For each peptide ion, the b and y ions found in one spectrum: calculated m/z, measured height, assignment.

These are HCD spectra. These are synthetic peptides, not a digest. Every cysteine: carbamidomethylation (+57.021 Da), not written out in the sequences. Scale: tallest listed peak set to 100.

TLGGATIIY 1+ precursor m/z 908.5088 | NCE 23
(727.4349, 68) <b8>
(694.3770, 14) <y7>
(637.3555, 2) <y6>
(614.3508, 100) <b7>
(580.3341, 1) <y5>
(509.2970, 8) <y4>
(501.2667, 29) <b6>
(408.2493, 1) <y3>
(400.2191, 18) <b5>
(329.1819, 1) <b4>
(295.1652, 6) <y2>
(215.1390, 2) <b2>

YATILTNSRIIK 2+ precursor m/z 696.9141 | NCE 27
(1246.7155, 23) <b11>
(1158.7205, 23) <y10>
(1133.6313, 17) <b10>
(1057.6729, 23) <y9>
(1020.5472, 10) <b9>
(944.5887, 100) <y8>
(831.5047, 94) <y7>
(730.4570, 26) <y6>
(663.3712, 2) <b6>
(623.8613, 2) <b11^2>
(616.4141, 11) <y5>
(615.3824, 25) <y11^2>
(579.8639, 78) <y10^2>
(567.3193, 8) <b10^2>
(562.3235, 8) <b5>
(529.3400, 18) <y9^2>
(510.7773, 11) <b9^2>
(472.7980, 9) <y8^2>
(449.2395, 18) <b4>
(373.2809, 3) <y3>
(336.1554, 51) <b3>
(260.1969, 15) <y2>
(235.1077, 36) <b2>
(147.1128, 25) <y1>

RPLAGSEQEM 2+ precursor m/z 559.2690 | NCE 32
(968.4796, 53) <b9>
(839.4370, 100) <b8>
(711.3784, 97) <b7>
(582.3358, 35) <b6>
(495.3038, 23) <b5>
(484.7434, 12) <b9^2>
(438.2823, 16) <b4>
(420.2221, 7) <b8^2>
(367.2452, 15) <b3>
(356.1928, 12) <b7^2>
(279.1009, 7) <y2>
(254.1611, 9) <b2>
(150.0583, 60) <y1>

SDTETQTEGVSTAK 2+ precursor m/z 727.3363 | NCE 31
(1251.6063, 9) <y12>
(1150.5586, 24) <y11>
(1021.5161, 100) <y10>
(920.4683, 50) <y9>
(792.4098, 87) <y8>
(763.3104, 6) <b7>
(691.3621, 36) <y7>
(662.2628, 5) <b6>
(562.3195, 52) <y6>
(534.2042, 14) <b5>
(511.2617, 7) <y10^2>
(505.2980, 6) <y5>
(433.1565, 16) <b4>
(406.2296, 55) <y4>
(319.1976, 14) <y3>
(304.1139, 35) <b3>
(218.1499, 12) <y2>
(203.0663, 31) <b2>
(147.1128, 12) <y1>

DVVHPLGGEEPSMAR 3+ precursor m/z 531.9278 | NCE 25
(1143.5463, 3) <y11>
(1046.4935, 1) <y10>
(1033.4949, 24) <b10>
(933.4095, 1) <y9>
(904.4523, 35) <b9>
(876.3880, 1) <y8>
(775.4097, 9) <b8>
(718.3882, 5) <b7>
(690.3405, 14) <y13^2>
(690.3239, 14) <y6>
(661.3668, 6) <b6>
(640.8062, 1) <y12^2>
(609.2935, 1) <b12^2>
(572.2768, 4) <y11^2>
(565.7775, 1) <b11^2>
(561.2814, 100) <y5>
(548.2827, 1) <b5>
(517.2511, 5) <b10^2>
(467.2084, 1) <y9^2>
(464.2286, 18) <y4>
(452.7298, 6) <b9^2>
(451.2299, 9) <b4>
(438.6976, 1) <y8^2>
(388.2085, 1) <b8^2>
(377.1966, 6) <y3>
(359.6978, 1) <b7^2>
(345.6656, 1) <y6^2>
(331.1870, 1) <b6^2>
(314.1711, 1) <b3>
(281.1443, 79) <y5^2>
(246.1561, 6) <y2>
(232.6179, 1) <y4^2>
(215.1026, 13) <b2>
(175.1190, 2) <y1>

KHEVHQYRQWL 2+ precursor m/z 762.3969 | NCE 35
(1258.6327, 81) <y9>
(1129.5901, 75) <y8>
(1030.5217, 100) <y7>
(893.4628, 46) <y6>
(765.4042, 30) <y5>
(698.3495, 79) <y10^2>
(696.8496, 15) <b10^2>
(631.3311, 12) <b5>
(602.3409, 14) <y4>
(539.7807, 13) <b8^2>
(494.2722, 10) <b4>
(395.2037, 21) <b3>
(266.1612, 29) <b2>

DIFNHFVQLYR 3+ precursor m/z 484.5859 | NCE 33
(962.5207, 23) <y7>
(873.4254, 3) <b7>
(825.4617, 100) <y6>
(774.3569, 9) <b6>
(678.3933, 92) <y5>
(627.2885, 8) <b5>
(612.3196, 52) <y9^2>
(579.3250, 69) <y4>
(538.7855, 23) <y8^2>
(481.7640, 98) <y7^2>
(451.2664, 45) <y3>
(338.1823, 29) <y2>
(229.1183, 30) <b2>
(175.1190, 39) <y1>

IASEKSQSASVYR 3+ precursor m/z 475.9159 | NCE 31
(1025.5375, 13) <y9>
(897.4424, 100) <y8>
(810.4105, 35) <y7>
(682.3519, 44) <y6>
(656.8282, 74) <y12^2>
(621.3097, 58) <y11^2>
(595.3198, 19) <y5>
(577.7936, 8) <y10^2>
(524.2827, 30) <y4>
(513.2723, 44) <y9^2>
(449.2249, 2) <y8^2>
(437.2507, 9) <y3>
(416.2140, 4) <b8^2>
(338.1823, 10) <y2>
(185.1284, 25) <b2>
(175.1190, 13) <y1>